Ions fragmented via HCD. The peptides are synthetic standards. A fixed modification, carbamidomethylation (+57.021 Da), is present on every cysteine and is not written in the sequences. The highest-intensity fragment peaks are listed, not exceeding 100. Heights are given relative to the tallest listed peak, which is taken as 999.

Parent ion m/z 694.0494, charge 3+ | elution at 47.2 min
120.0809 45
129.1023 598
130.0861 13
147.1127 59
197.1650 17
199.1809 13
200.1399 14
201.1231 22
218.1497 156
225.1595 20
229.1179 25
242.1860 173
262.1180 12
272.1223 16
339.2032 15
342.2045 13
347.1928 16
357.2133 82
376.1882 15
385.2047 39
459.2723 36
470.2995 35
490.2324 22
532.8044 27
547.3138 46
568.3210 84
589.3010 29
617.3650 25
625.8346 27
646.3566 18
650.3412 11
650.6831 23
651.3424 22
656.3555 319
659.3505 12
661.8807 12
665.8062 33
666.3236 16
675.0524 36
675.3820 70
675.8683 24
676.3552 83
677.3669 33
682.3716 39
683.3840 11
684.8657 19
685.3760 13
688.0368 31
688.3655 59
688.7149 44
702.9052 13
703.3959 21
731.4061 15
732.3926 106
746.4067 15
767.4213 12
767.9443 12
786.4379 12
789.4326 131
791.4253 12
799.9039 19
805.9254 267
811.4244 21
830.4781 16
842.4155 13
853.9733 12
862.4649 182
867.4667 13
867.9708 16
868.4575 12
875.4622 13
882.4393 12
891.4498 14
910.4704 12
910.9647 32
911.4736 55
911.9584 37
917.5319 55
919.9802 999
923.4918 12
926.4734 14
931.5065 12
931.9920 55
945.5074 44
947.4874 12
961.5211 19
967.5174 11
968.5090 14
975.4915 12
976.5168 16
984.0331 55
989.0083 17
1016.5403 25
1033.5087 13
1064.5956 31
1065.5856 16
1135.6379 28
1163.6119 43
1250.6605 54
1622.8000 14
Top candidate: LKDLFNVDAFKLESLEAK - 0.99
Modified residues: none; Elemental formula: C96H154N22O29; Precursor mass error: +0.6 ppm; Bonds covered: 16 of 17; Precursor neutral mass: 2079.126 Da
Interpreted peaks: 919.9802: y16^2, 129.1023: y1-H2O, 656.3555: y17^3, 805.9254: y14^2, 862.4649: y15^2, 242.1860: b2, 218.1497: y2, 789.4326: y7, 732.3926: y13^2, 568.3210: y10^2, 676.3552: y6, 357.2133: b3, 147.1127: y1, 688.3655: precursor-NH3^3, 917.5319: y8, 984.0331: y17^2, 911.4736: y16-NH3^2, 931.9920: b16^2, 1250.6605: y11, 547.3138: y5, 120.0809: immonium F, 945.5074: b8, 1163.6119: b10, 459.2723: y8^2, 470.2995: b4, 910.9647: y16-H2O^2, 688.0368: precursor-H2O^3, 1064.5956: y9, 1135.6379: y10, 625.8346: y11^2, 532.8044: y9^2, 1016.5403: b9, 617.3650: b5, 229.1179: internal-DL, 490.2324: internal-DLFN, 201.1231: y2-NH3, 225.1595: b2-NH3, 646.3566: b11^2, 347.1928: y3, 830.4781: b7, 867.9708: b15^2 13C, 339.2032: b3-H2O, 731.4061: b6, 376.1882: internal-DLF, 200.1399: y2-H2O, 867.4667: b15^2, 130.0861: y1-NH3, 702.9052: b12^2, 767.4213: b13^2, 923.4918: b16-NH3^2, 262.1180: internal-FN, 967.5174: b17^2